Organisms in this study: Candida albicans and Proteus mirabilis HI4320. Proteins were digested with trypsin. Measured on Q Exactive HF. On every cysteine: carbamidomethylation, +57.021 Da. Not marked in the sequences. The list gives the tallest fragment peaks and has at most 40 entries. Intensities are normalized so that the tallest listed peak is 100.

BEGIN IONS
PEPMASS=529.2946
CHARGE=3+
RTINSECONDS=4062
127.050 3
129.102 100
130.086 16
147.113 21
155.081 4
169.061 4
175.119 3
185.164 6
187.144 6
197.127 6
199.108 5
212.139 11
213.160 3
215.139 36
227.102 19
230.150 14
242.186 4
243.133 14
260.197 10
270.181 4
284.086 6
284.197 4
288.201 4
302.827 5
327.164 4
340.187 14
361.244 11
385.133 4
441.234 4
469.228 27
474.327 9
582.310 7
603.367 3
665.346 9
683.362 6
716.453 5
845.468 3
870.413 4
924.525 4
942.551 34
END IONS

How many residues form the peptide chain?
A total of 14 residues.

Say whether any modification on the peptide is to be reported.
The answer is no.

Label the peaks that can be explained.
m/z 147.113: y1
m/z 260.197: y2
m/z 361.244: y3
m/z 474.327: y4
m/z 603.367: y5
m/z 716.453: y6
m/z 942.551: y8
m/z 243.133: b2
m/z 870.413: b8
m/z 129.102: y1-H2O
m/z 130.086: y1-NH3
m/z 242.186: y2-H2O
m/z 215.139: a2
m/z 340.187: PEL internal
m/z 469.228: PELE internal
m/z 582.310: PELEI internal
m/z 683.362: PELEIT internal

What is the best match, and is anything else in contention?
IEGDTKPELEITLK [very high]

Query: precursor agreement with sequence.
m/z calculated: 529.2943. Resulting error: +0.6 ppm.

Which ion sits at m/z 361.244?
Identity of m/z 361.244: y3 - the last 3 residues (TLK), charge 1+.

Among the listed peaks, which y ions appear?
y1, y2, y3, y4, y5, y6 and y8.